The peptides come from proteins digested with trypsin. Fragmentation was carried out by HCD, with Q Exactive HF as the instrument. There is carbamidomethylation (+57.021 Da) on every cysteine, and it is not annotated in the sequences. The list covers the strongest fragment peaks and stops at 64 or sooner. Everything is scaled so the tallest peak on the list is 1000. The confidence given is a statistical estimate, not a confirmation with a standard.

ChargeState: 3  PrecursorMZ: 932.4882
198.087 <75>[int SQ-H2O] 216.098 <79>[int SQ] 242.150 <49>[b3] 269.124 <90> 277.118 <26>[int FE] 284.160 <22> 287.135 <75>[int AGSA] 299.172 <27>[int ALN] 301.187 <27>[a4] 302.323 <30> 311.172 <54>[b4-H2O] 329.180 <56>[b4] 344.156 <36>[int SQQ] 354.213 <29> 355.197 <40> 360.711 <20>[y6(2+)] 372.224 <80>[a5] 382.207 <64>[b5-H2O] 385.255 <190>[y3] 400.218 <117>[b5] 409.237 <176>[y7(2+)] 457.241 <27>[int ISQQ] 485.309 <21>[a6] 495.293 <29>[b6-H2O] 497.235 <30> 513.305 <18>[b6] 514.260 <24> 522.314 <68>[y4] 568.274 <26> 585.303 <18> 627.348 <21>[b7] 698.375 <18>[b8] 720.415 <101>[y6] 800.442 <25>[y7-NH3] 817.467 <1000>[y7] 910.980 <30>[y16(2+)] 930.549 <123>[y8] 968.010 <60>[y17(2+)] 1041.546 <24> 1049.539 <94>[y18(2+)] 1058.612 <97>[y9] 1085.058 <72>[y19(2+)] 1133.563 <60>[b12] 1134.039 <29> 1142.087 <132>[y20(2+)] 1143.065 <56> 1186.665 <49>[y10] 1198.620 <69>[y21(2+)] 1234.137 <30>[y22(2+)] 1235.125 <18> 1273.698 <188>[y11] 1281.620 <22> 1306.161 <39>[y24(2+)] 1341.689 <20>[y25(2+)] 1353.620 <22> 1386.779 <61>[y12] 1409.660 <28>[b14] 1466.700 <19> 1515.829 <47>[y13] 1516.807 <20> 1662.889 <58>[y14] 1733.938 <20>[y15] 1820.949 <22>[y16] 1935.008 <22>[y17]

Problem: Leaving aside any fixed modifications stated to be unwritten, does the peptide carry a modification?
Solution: None.

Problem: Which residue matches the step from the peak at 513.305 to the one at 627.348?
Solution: Here the gap is 114.043, a match for asparagine (N) with its residue mass of 114.043.

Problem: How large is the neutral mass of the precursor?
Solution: 2794.443 Da = 3 × (m/z − 1.00728).

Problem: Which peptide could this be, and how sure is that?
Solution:
1. IAGSALNAYNSAFEISQQLPPTHPIR, probability 0.99

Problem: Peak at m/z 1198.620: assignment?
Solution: That peak, m/z 1198.620, is y21(2+): the last 21 residues (LNAYNSAFEISQQLPPTHPIR), charge 2+.

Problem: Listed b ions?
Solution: b3, b4, b5, b6, b7, b8, b12 and b14.

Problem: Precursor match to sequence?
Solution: Theoretical m/z = 932.4874, thus error = +0.9 ppm.